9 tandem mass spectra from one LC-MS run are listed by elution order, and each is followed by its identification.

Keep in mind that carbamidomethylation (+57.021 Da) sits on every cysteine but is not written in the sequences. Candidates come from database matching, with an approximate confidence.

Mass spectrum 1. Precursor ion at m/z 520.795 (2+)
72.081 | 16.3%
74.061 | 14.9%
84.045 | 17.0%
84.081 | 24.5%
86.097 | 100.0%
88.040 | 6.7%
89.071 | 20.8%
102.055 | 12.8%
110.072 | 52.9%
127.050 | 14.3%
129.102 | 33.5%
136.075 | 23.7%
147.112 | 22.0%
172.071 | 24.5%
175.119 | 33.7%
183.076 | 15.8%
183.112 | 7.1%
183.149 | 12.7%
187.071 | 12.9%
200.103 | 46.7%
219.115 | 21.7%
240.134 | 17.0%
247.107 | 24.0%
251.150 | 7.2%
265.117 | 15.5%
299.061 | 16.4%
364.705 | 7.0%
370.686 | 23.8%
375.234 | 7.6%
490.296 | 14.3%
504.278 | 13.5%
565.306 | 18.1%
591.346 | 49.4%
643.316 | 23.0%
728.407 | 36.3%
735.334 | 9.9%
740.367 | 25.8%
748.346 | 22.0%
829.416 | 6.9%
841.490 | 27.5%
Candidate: AQLHTTTLR, 0.99
Modified residues: none
Matched intensity: 47%
Source protein: Fructosamine-3-kinase (Fn3k, Q9ER35)
Explained peaks:
imm(T): 74.061
imm(Q-17): 84.045
imm(L/I): 86.097
imm(H): 110.072
y1: 175.119
b2-17: 183.076
b2: 200.103
int(LH): 251.150
y6^2: 364.705
y4: 490.296
y5: 591.346
y6: 728.407
y7: 841.490

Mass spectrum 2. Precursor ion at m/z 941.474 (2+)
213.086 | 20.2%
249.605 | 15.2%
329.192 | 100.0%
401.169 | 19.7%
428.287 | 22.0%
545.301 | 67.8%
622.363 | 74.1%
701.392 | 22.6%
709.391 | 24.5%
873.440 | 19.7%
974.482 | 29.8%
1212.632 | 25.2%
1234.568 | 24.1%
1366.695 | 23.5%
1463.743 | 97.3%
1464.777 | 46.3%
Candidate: STTEPGPPGYSVSPPVPGR, 0.90
Modified residues: none
Matched intensity: 58%
Source protein: Hepatic and glial cell adhesion molecule (Hepacam, Q640R3)
Explained peaks:
y3: 329.192
b4-18: 401.169
y6: 622.363
y7: 709.391
y12: 1212.632
y14: 1366.695
y15: 1463.743

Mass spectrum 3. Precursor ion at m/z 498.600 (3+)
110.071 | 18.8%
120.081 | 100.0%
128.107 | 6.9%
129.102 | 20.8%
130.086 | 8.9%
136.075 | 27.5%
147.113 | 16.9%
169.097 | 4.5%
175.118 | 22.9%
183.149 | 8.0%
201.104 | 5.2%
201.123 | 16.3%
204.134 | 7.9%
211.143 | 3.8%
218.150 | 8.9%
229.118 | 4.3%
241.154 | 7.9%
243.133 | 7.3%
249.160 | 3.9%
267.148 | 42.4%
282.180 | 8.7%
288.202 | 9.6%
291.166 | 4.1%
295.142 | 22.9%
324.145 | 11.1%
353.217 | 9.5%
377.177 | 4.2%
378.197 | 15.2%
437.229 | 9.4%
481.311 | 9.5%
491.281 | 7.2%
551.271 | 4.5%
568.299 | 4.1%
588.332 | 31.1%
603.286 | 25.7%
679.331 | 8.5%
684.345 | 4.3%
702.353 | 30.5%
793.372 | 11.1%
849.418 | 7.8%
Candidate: HWLNQNLPISSGK, 0.99
Modified residues: none
Matched intensity: 30%
Source protein: 3-mercaptopyruvate sulfurtransferase (Mpst, Q99J99)
Explained peaks:
imm(H): 110.071
y1-18: 129.102
y1-17: 130.086
y1: 147.113
y2: 204.134
y3: 291.166
b2: 324.145
y4: 378.197
b3: 437.229
y5: 491.281
b4: 551.271
y6: 588.332
b5: 679.331
b6: 793.372

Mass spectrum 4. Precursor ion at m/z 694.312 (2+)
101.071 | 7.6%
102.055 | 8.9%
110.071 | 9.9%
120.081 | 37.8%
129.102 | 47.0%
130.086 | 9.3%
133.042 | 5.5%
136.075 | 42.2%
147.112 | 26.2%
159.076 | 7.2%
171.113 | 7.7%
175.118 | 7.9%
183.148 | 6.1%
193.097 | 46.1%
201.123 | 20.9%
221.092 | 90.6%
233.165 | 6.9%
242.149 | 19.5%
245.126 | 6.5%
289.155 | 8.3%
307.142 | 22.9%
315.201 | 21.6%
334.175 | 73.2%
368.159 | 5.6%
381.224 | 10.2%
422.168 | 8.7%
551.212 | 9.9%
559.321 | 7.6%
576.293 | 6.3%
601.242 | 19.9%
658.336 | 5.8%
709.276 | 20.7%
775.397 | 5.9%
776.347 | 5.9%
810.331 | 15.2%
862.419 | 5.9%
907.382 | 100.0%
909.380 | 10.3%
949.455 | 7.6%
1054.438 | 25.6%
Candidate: GYLFPTSAEDCK, 0.99
Modified residues: only the fixed ones
Matched intensity: 77%
Source protein: 7-dehydrocholesterol reductase (Dhcr7, O88455)
Explained peaks:
imm(E): 102.055
imm(F): 120.081
y1-18: 129.102
y1-17: 130.086
imm(C(cam)): 133.042
imm(Y): 136.075
y1: 147.112
int(SA): 159.076
a2: 193.097
b2: 221.092
int(FP): 245.126
y2: 307.142
b3: 334.175
y3: 422.168
y4: 551.212
int(PTSAED): 601.242
y6: 709.276
y7: 810.331
y8: 907.382
y9: 1054.438

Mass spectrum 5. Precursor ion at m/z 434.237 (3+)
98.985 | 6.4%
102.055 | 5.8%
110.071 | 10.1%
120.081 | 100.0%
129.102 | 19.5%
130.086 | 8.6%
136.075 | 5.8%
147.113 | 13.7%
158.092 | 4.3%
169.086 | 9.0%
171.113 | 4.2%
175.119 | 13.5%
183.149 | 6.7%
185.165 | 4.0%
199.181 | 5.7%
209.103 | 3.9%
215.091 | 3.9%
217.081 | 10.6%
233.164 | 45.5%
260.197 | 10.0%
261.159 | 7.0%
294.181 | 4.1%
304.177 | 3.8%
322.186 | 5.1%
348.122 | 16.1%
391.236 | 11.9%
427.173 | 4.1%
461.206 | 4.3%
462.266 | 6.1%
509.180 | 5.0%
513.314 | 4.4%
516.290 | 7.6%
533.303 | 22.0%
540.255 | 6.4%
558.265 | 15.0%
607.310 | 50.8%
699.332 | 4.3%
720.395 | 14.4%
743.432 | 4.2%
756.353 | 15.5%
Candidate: HGYSLPIASSIR, 0.90
Modified residues: none
Matched intensity: 18%
Source protein: Tuberin (Tsc2, Q61037)
Explained peaks:
imm(H): 110.071
imm(Y): 136.075
y1-17: 158.092
y1: 175.119
b4-18: 427.173
y4: 462.266
y5: 533.303
b5-18: 540.255
b5: 558.265
y7: 743.432

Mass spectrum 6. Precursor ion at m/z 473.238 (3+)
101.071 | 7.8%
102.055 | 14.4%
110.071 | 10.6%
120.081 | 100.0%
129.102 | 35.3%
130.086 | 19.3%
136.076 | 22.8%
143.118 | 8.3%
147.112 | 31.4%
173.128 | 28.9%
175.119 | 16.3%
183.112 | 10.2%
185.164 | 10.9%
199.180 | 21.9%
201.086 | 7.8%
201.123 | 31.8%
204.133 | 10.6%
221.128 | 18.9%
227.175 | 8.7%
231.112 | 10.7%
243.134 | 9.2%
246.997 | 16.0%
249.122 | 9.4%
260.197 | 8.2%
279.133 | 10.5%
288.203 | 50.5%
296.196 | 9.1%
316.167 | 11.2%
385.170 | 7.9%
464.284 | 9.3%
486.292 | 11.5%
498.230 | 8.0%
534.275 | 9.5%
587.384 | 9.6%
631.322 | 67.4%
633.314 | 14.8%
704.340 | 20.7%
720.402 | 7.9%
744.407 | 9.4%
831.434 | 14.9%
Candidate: SLEAEALAEDIEK, 0.90
Modified residues: none
Matched intensity: 28%
Source protein: SLIT-ROBO Rho GTPase-activating protein 3 (Srgap3, Q812A2)
Explained peaks:
imm(E): 102.055
y1-18: 129.102
y1-17: 130.086
y1: 147.112
a2: 173.128
b2-18: 183.112
b2: 201.123
y5: 633.314
y6: 704.340

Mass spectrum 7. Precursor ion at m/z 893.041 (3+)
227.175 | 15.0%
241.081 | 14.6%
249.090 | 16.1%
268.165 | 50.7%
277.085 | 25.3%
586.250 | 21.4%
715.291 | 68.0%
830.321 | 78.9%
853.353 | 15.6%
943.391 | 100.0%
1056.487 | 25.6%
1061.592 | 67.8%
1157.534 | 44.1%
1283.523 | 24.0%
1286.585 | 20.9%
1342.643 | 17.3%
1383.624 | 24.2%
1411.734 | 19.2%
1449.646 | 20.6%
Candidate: M[+15.9949]EDEEELAHQYETIIDECGHGR, 0.90
Modified residues: oxidation on M1
Matched intensity: 65%
Source protein: Synaptic vesicle glycoprotein 2B (Sv2b, Q8BG39)
Explained peaks:
int(II): 227.175
a2: 249.090
b2: 277.085
y5: 586.250
y6: 715.291
y7: 830.321
y8: 943.391
y9: 1056.487
y10: 1157.534
y11: 1286.585
y12: 1449.646

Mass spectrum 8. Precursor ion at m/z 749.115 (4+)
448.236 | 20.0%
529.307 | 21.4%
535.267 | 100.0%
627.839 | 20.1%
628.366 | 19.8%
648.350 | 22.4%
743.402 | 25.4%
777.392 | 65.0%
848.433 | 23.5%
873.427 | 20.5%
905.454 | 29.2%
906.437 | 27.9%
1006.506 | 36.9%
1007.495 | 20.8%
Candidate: SKEGLLDVEKLECEDELTGAEISCLR, 0.90
Modified residues: only the fixed ones
Matched intensity: 80%
Source protein: Guanylate cyclase soluble subunit beta-1 (Gucy1b1, O54865)
Explained peaks:
y3: 448.236
y4: 535.267
b6: 628.366
y5: 648.350
b7: 743.402
y6: 777.392
y7: 848.433
b15^2: 873.427
y8: 905.454
y9: 1006.506

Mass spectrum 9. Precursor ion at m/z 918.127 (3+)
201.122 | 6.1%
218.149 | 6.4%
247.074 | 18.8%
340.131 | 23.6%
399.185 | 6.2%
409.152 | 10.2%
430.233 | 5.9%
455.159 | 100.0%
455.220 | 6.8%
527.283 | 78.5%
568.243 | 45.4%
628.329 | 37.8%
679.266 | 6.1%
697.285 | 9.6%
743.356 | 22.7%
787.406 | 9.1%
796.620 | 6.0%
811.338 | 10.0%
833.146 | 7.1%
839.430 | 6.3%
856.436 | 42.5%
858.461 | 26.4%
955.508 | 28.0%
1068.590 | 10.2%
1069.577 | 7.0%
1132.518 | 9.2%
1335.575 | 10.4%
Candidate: QPMDLENPVSSVASQTLVLDTPPDAK, 0.90
Modified residues: none
Matched intensity: 80%
Source protein: Regulator of G-protein signaling 14 (Rgs14, P97492)
Explained peaks:
y2-17: 201.122
y2: 218.149
int(MD): 247.074
b3-17: 340.131
y4: 430.233
b4-17: 455.159
y5: 527.283
b5-17: 568.243
y6: 628.329
b6-17: 697.285
y7: 743.356
b7-17: 811.338
y8: 856.436
y9: 955.508
y10: 1068.590

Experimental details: Derived from Mus musculus. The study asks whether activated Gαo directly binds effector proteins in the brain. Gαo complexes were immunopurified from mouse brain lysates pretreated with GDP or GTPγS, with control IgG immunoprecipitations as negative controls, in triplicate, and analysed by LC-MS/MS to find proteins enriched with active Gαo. Whole brain lysate pretreated with GDP or GTPγS; anti-Gαo or control IgG crosslinked-bead IP; short SDS-PAGE gel plug, in-gel trypsin digestion; nanoACQUITY UPLC C18, Q Exactive Plus DDA HCD. The digesting enzyme was trypsin. Measured on Q Exactive Plus.